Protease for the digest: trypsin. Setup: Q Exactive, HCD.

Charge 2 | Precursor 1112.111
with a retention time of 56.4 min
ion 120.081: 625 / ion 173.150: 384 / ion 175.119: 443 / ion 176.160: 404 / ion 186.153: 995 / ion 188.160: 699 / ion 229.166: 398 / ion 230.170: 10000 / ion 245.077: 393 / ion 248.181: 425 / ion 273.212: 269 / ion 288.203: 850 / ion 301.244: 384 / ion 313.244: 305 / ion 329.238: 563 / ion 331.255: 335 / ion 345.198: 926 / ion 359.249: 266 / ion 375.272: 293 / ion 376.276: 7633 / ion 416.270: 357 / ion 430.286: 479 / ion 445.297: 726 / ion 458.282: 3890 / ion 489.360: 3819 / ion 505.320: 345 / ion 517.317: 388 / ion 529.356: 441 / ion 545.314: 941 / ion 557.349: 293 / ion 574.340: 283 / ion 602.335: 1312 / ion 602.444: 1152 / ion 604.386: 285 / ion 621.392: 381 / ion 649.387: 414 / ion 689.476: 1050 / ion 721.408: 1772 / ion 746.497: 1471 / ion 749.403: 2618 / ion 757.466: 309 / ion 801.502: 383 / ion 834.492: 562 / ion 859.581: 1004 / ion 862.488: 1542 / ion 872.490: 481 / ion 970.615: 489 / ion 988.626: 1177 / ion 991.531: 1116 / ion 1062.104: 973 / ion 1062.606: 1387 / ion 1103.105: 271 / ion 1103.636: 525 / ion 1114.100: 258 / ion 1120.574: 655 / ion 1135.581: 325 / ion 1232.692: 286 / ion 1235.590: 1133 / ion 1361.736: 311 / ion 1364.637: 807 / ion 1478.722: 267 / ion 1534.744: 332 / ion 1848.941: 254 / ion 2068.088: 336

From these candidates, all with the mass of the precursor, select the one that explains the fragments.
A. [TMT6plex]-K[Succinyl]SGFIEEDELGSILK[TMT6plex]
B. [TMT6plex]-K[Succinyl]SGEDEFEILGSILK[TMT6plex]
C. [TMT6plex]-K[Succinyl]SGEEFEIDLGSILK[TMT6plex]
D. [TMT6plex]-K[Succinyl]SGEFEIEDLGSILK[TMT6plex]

Select A ([TMT6plex]-K[Succinyl]SGFIEEDELGSILK[TMT6plex]). b and y ion matches: 19 for A, 11 for B, 11 for C and 13 for D.

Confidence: very likely, 90%
Fragment ions:
- y1, 376.276
- y2, 489.360
- y3, 602.444
- y4, 689.476
- y5, 746.497
- y6, 859.581
- y7, 988.626
- y9, 1232.692
- y10, 1361.736
- b1, 458.282
- b2, 545.314
- b3, 602.335
- b4, 749.403
- b5, 862.488
- b6, 991.531
- b7, 1120.574
- b8, 1235.590
- b9, 1364.637
- b11, 1534.744
- y1-NH3, 359.249
- y7-H2O, 970.615
- a1, 430.286
- a2, 517.317
- a3, 574.340
- a4, 721.408
- a5, 834.492
- precursor-H2O²⁺, 1103.105
- int ED, 245.077
- Imm-F, 120.081
- intact tag, 230.170